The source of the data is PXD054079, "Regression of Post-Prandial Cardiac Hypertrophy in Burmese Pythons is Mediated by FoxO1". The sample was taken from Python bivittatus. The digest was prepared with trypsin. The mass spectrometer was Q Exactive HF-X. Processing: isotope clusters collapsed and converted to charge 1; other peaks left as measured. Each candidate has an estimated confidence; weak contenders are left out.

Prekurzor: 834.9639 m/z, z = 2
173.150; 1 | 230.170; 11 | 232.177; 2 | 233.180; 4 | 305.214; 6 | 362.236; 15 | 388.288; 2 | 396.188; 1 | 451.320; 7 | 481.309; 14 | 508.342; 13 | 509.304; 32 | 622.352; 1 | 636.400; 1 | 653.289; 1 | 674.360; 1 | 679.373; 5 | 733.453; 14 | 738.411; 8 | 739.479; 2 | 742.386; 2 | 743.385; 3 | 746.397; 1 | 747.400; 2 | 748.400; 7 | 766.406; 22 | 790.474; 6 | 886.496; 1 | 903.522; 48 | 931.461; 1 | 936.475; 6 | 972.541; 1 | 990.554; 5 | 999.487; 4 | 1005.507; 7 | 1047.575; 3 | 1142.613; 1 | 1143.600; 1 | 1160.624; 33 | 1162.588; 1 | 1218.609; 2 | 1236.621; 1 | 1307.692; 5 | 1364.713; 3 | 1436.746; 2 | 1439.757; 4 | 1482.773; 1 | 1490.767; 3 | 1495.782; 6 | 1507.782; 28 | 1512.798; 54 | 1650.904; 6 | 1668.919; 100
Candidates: {"(tmtpro)-GFP(ox)GSP(ox)GPQGK(tmtpro)": "90%"}
Modified residues: a TMTpro tag on the N-terminus, oxidation on P3, oxidation on P6 and a TMTpro tag on K11
Monoisotopic mass: 1667.9128 Da
Precursor mass error: +0.3 ppm
Matched intensity: 70%
Cleavages seen: 10 of 10
Protein: Collagen alpha-6(IV) chain isoform X1 (COL4A6, A0A9F5IE85)
Protein's organism: Python bivittatus
Neutral mass: 1667.913 Da
Ions assigned: 305.214 [tag ion], 362.236 [b1], 396.188 [int. P(ox)GPQ], 451.320 [y1], 481.309 [a2], 508.342 [y2], 509.304 [b2], 622.352 [b3], 636.400 [y3], 679.373 [b4], 733.453 [y4], 738.411 [a5], 748.400 [b5-H2O], 766.406 [b5], 790.474 [y5], 886.496 [y6-NH3], 903.522 [y6], 936.475 [b7], 972.541 [y7-H2O], 990.554 [y7], 1047.575 [y8], 1142.613 [y9-H2O], 1143.600 [y9-NH3], 1160.624 [y9], 1218.609 [b10], 1307.692 [y10], 1668.919 [prec]